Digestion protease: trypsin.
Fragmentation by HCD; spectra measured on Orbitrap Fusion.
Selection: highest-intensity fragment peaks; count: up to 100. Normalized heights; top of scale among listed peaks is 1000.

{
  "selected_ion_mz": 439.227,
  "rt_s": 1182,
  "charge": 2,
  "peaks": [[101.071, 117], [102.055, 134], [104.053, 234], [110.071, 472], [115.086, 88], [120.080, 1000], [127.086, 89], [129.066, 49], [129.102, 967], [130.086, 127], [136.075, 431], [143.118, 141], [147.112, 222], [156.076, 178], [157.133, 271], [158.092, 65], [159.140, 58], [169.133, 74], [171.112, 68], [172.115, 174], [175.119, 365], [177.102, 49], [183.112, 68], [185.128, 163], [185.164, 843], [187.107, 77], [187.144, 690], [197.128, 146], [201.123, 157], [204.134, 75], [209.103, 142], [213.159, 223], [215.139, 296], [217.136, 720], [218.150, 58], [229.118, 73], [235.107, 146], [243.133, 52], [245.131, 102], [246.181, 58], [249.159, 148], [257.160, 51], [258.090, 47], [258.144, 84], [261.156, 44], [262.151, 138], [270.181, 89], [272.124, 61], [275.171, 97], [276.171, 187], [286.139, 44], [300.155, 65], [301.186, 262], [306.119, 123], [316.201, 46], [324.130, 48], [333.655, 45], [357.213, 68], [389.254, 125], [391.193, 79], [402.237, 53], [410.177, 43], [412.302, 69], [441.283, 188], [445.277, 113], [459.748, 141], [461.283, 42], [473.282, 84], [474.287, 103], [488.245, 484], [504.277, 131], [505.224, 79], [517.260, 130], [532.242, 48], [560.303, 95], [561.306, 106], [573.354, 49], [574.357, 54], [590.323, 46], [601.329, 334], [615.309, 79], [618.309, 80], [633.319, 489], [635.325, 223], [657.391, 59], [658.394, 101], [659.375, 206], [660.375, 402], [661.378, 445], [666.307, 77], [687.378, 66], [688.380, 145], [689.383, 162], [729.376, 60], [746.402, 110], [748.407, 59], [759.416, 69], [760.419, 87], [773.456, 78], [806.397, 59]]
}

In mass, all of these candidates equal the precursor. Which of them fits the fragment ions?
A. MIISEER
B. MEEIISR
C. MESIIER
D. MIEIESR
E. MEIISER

Answer: D

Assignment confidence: almost certain
Annotated peaks: 102.055 = Imm-E, 104.053 = Imm-M, 158.092 = y1-NH3, 175.119 = y1, 217.136 = a2, 245.131 = b2, 262.151 = y2, 391.193 = y3, 504.277 = y4, 615.309 = y5-H2O, 633.319 = y5, 729.376 = y6-NH3, 746.402 = y6